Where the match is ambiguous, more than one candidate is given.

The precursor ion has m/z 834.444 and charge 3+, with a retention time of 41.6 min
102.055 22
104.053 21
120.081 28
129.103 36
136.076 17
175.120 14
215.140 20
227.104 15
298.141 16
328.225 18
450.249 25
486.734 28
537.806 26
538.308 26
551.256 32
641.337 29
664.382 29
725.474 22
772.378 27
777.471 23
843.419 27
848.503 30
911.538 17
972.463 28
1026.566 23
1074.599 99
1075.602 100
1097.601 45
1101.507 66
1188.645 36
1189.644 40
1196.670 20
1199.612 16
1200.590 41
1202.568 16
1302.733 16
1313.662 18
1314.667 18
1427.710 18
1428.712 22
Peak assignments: 175.120 y1, 450.249 y4, 664.382 y6, 777.471 y7, 848.503 y8, 1074.599 y10, 537.806 y10^2+, 1188.645 y11, 641.337 b5, 772.378 b6, 843.419 b7, 972.463 b8, 486.734 b8^2+, 1101.507 b9, 551.256 b9^2+, 1200.590 b10, 1313.662 b11, 1427.710 b12, 215.140 internal LT, 227.104 internal PE, 298.141 internal PEA, 328.225 internal LTI, 102.055 imm. E, 104.053 imm. M, 120.081 imm. F, 538.308 y10^2+ M+1, 1075.602 y10 M+1, 1189.644 y11 M+1, 1314.667 b11 M+1, 1428.712 b12 M+1
Candidate: RQDIQMAEEVLNPEALTIGFAR (90%)
Formula: C108H177N31O35S | Monoisotopic mass: 2500.2744 Da | Matched intensity: 81% | Protein match: glycogen phosphorylase (DVU_2349, Q729K1) | Organism: Nitratidesulfovibrio vulgaris | Measured neutral mass: 2500.310 Da | Stretches of unproven order: R1-Q5, P13-E14, T17-I18, G19-A21

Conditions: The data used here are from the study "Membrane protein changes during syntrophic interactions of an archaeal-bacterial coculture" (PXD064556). Species listed for the study: Nitratidesulfovibrio vulgaris str. Hildenborough and Methanococcus maripaludis S2. Sample conditions: material: whole cells; medium: CCMA medium, anaerobic, 37 °C; time: stationary phase. Proteins were digested with trypsin. Peptides were fragmented with HCD and the spectra were recorded on Orbitrap Exploris 480.